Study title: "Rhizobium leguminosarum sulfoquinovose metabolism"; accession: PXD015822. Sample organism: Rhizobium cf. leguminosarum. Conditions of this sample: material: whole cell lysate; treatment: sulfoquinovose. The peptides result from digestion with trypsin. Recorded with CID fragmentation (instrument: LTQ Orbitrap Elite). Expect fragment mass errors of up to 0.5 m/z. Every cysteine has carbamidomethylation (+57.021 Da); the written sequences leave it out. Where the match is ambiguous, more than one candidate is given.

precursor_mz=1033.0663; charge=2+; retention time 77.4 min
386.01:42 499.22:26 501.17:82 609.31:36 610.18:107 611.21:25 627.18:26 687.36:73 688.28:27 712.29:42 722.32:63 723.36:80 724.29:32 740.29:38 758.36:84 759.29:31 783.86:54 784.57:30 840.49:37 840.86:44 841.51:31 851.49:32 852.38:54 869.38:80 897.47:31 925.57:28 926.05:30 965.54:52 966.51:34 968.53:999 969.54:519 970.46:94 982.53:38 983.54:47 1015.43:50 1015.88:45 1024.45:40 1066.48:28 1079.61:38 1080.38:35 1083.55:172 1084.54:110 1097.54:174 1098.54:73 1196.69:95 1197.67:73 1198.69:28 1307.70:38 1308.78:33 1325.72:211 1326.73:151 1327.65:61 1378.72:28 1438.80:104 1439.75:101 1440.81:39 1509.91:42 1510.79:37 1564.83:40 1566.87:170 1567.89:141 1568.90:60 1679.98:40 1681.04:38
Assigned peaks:
y_4	501.17
y_6	687.36
y_7	758.36
y_9	968.53
y_10	1083.55
y_11	1196.69
y_12	1325.72
y_13	1438.80
y_14	1509.91
y_15	1566.87
y_15 2+	783.86
y_16	1679.98
y_16 2+	840.49
y_18 2+	925.57
b_5	499.22
b_7	627.18
b_9	869.38
b_10	982.53
b_11	1097.54
b_14	1378.72
b_16	1564.83
y_10-NH3	1066.48
b_7-H2O	609.31
b_7-NH3	610.18
b_8-H2O	722.32
b_8-NH3	723.36
b_9-H2O	851.49
b_9-NH3	852.38
b_10-NH3	965.54
b_11-H2O	1079.61
b_7-NH3 isotope	611.21
y_6 isotope	688.28
b_8-NH3 isotope	724.29
y_7 isotope	759.29
b_10-NH3 isotope	966.51
y_9 isotope	969.54
y_10 isotope	1084.54
b_11 isotope	1098.54
y_11 isotope	1197.67
y_12 isotope	1326.73
y_13 isotope	1439.75
y_14 isotope	1510.79
y_15 isotope	1567.89
y_16 isotope	1681.04
Leading candidate: NTGLIGAIELDPIAGEPTKR
P(correct): 0.99
Theoretical neutral mass: 2064.1215 Da | Matched intensity: 84%